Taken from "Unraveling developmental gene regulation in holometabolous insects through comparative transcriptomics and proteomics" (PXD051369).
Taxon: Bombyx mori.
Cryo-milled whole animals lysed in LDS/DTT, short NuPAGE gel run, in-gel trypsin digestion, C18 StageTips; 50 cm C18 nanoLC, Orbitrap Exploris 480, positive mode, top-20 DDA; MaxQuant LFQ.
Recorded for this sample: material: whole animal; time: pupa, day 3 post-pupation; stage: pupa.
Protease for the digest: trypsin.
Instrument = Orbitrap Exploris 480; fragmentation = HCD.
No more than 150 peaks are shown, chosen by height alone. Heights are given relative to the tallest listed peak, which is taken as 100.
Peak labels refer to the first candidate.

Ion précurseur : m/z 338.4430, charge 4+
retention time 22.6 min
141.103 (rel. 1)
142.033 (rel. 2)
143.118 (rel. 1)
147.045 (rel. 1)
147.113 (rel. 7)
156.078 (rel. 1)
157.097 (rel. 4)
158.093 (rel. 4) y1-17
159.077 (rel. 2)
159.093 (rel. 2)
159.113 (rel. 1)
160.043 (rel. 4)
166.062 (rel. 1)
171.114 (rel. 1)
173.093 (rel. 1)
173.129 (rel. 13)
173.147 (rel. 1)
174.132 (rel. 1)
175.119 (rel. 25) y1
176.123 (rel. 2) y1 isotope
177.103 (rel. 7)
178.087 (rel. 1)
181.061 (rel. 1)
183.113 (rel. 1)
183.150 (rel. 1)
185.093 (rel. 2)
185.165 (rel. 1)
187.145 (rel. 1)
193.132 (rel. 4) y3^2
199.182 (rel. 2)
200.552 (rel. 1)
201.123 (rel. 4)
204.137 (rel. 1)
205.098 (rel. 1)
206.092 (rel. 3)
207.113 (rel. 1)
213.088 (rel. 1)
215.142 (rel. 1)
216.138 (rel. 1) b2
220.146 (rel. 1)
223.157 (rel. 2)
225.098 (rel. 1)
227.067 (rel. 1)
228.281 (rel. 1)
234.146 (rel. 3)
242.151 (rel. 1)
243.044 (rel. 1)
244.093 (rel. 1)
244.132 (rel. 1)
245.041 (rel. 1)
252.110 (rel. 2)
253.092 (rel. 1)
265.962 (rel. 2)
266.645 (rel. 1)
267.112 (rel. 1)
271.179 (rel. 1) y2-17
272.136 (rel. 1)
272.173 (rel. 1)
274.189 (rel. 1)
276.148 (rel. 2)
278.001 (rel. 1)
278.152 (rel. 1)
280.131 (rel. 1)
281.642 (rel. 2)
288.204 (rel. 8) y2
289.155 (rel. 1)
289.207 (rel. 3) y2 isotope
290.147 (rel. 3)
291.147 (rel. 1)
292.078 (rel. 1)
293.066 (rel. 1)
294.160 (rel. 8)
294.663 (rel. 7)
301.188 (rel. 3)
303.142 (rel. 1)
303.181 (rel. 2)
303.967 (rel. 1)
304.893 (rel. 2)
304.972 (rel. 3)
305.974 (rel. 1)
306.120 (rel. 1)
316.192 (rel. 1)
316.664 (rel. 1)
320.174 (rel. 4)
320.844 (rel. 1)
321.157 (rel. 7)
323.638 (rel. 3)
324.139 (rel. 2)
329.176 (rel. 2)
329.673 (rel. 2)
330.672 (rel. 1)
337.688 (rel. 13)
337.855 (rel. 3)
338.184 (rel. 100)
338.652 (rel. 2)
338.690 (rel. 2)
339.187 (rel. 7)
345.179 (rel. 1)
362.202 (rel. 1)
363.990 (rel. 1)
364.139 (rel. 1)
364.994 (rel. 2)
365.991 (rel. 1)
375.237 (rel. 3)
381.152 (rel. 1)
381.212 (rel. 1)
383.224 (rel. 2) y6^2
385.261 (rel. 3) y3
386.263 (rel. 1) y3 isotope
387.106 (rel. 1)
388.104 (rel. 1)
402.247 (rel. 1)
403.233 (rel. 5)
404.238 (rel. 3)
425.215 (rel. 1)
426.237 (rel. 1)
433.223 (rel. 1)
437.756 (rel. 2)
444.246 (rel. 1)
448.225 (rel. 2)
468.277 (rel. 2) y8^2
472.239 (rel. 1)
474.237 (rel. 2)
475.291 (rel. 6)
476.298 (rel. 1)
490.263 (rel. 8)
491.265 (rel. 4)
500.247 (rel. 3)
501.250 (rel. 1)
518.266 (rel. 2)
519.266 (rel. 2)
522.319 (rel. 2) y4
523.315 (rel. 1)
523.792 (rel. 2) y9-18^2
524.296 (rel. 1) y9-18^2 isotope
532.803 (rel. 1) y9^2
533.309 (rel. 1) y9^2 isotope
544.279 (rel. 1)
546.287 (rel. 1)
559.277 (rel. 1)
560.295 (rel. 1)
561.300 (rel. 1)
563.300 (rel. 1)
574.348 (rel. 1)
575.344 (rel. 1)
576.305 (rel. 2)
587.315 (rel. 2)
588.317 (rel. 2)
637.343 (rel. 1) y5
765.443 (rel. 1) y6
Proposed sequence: KSAEGLKDHPLR
How sure: 99%
Other contenders: none
PTMs: none | Molecular formula: C58H99N19O18 | Calculated monoisotopic mass: 1349.7415 Da | Neutral mass: 1349.743 Da